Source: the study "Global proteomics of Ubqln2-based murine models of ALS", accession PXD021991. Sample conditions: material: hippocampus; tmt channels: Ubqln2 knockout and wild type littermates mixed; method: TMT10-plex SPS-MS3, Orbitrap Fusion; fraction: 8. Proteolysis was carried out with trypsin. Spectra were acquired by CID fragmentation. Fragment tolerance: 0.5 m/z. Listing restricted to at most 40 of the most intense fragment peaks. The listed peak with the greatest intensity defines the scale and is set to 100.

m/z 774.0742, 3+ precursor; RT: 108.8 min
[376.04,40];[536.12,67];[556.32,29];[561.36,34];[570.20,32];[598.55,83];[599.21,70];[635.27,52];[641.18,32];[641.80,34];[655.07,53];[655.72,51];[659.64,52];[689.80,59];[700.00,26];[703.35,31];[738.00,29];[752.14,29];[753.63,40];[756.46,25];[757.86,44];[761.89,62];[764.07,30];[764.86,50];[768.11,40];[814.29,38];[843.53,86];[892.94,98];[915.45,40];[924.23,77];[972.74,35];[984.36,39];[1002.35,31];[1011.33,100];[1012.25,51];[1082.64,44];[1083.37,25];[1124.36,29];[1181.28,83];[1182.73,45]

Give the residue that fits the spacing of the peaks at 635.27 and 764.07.
The two peaks differ by 128.80; this matches glutamate (E), residue mass 129.04.

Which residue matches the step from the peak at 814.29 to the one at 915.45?
The step is 101.16; threonine (T) has residue mass 101.05 and matches it.

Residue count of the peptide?
17 residues long.

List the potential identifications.
(tmt)-EVLSGVTSHGLSC(cam)EVC(cam)K(tmt) - near certain, 99%

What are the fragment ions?
y1 (376.04); y2 (536.12); b9²⁺ (570.20); b10²⁺ (598.55); y3 (635.27); b11²⁺ (655.72); y9²⁺ (659.64); y10²⁺ (703.35); y11²⁺ (753.63); y4 (764.07); parent-H2O³⁺ (768.11); b6 (814.29); b14²⁺ (843.53); b15²⁺ (892.94); b7 (915.45); y5 (924.23); b16²⁺ (972.74); b8 (1002.35); y6 (1011.33); y6+i (1012.25); y7 (1124.36); y8 (1181.28)